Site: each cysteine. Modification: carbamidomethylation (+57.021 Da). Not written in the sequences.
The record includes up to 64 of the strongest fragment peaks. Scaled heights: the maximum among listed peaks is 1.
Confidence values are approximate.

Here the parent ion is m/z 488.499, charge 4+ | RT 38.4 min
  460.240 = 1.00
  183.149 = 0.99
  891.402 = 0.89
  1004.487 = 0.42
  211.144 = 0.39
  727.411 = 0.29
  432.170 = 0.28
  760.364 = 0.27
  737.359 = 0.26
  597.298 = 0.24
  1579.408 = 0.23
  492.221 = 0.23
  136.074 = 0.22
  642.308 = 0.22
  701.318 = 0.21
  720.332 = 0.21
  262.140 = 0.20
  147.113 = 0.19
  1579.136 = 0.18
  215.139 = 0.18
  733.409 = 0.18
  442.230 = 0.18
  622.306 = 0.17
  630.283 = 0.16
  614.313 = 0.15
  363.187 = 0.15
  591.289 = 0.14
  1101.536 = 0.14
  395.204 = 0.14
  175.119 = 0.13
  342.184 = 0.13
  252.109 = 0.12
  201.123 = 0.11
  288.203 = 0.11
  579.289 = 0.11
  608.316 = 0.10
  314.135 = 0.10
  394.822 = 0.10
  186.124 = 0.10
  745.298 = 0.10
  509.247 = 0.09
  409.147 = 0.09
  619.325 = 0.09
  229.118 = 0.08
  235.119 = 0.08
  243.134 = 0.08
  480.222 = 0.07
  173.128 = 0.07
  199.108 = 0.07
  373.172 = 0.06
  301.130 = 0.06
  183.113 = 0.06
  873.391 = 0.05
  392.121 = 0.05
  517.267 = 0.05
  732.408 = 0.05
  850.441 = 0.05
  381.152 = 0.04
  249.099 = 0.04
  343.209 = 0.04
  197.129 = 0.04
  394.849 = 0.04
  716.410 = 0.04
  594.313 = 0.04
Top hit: KEHNVELPIMYHPTDK
Probability: 0.99
Modifications: none
Elemental formula: C87H135N23O26S
Share of listed intensity explained: 74%
Backbone bonds with an ion: 13 of 15
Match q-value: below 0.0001
Protein match: Glutathione S-transferase 3, mitochondrial (A0A5K4FCX1)
Protein positions: 48-63
Observed mass: 1949.967 Da
Order not shown by the fragments: K1-H3
Explained peaks: 136.07 immonium Y, 147.11 y1, 183.15 internal LP-CO, 199.11 internal PT, 201.12 internal VE-CO, 211.14 internal LP, 215.14 internal EL-CO, 229.12 internal VE, 235.12 internal HP, 243.13 internal EL, 252.11 internal HN, 262.14 y2, 301.13 internal YH, 314.14 internal PTD, 342.18 internal PIM, 363.19 y3, 381.15 internal EHN, 395.20 b3, 432.17 internal MYH, 442.23 y4-H2O, 460.24 y4, 480.22 internal EHNV, 492.22 b4-NH3, 509.25 b4, 579.29 y5-H2O, 591.29 b5-NH3, 597.30 y5, 608.32 b5, 642.31 internal PIMYH, 720.33 b6-NH3, 737.36 b6, 760.36 y6, 850.44 b7, 873.39 y7-H2O, 891.40 y7, 1004.49 y8, 1101.54 y9

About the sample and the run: The sample was obtained from Schistosoma mansoni. The enzyme used for digestion was trypsin.